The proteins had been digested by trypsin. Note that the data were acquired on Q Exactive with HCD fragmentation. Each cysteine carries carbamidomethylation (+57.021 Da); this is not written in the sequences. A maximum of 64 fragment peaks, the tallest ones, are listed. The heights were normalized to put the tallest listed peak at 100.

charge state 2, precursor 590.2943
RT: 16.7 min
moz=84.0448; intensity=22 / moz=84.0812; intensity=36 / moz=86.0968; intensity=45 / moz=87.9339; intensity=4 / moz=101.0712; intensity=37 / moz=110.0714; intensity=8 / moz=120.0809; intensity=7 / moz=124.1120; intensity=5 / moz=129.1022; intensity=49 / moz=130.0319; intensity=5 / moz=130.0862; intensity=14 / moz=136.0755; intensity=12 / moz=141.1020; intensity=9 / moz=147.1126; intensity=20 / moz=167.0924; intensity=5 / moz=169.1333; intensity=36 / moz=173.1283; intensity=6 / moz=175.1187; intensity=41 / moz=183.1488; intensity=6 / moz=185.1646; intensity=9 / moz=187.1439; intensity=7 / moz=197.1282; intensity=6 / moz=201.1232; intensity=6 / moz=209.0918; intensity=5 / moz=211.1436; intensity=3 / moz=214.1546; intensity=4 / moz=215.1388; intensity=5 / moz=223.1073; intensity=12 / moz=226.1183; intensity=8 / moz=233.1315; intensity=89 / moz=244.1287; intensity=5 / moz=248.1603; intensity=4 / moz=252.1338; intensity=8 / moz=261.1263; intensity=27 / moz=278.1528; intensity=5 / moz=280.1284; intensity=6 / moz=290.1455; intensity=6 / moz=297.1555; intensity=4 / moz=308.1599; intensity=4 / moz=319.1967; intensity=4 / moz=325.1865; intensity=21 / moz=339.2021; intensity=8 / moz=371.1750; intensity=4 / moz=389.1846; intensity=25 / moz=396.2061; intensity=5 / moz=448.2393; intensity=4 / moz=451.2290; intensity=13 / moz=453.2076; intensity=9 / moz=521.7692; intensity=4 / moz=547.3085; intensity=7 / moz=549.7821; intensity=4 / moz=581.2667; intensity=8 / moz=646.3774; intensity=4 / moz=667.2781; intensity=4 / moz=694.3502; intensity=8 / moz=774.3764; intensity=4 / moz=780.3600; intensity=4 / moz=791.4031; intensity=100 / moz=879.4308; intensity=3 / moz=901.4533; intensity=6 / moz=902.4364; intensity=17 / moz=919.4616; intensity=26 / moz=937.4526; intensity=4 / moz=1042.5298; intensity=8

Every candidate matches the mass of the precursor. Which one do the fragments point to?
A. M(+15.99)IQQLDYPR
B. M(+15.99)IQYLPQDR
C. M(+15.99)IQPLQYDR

Choice C (M(+15.99)IQPLQYDR). The counts of b and y ions that match are 6 for A, 7 for B and 10 for C.

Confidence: high, 99%
Peak identities: 84.0448: Imm-Q-NH3, 86.0968: Imm-L/I, 101.0712: Imm-Q, 136.0755: Imm-Y, 175.1187: y1, 183.1488: int. PL-CO, 197.1282: b2-CH4SO, 211.1436: int. PL, 226.1183: int. QP, 233.1315: a2, 261.1263: b2, 290.1455: y2, 325.1865: b3-CH4SO, 339.2021: int. IQP, 371.1750: b3-H2O, 389.1846: b3, 396.2061: y6++, 451.2290: y7-H2O++, 453.2076: y3, 581.2667: y4, 694.3502: y5, 774.3764: y6-NH3, 791.4031: y6, 901.4533: y7-H2O, 902.4364: y7-NH3, 919.4616: y7